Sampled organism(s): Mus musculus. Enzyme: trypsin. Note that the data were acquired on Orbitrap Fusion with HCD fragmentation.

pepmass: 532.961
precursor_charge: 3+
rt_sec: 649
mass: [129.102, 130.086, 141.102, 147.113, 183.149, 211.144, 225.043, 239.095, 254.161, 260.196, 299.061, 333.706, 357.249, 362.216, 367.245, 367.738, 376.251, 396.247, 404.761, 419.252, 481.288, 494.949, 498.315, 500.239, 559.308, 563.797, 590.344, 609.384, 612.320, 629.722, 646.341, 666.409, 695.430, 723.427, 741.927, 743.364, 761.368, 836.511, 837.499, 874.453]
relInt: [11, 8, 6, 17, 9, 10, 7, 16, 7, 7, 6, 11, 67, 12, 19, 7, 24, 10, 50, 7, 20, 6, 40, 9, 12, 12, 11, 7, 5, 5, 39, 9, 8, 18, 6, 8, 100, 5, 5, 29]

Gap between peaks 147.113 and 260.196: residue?
The residue mass of leucine or isoleucine (L/I) is 113.084, which matches the gap of 113.083.

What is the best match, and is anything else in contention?
RPINK[GG]LDSSDPLK 0.99

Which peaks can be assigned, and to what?
761.368 → y7
357.249 → y3
646.341 → y6
874.453 → y8
481.288 → b4
367.245 → b3
723.427 → b5
147.113 → y1
559.308 → y5
362.216 → b5++
129.102 → y1-H2O
211.144 → internal-PI
183.149 → internal-PI-CO
130.086 → y1-NH3
743.364 → y7-H2O
695.430 → a5
260.196 → y2
254.161 → b2
836.511 → b6

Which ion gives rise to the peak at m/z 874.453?
The signal at m/z 874.453 is annotated y8: the last 8 residues (LDSSDPLK), charge 1+.

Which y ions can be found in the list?
y1, y2, y3, y5, y6, y7 and y8.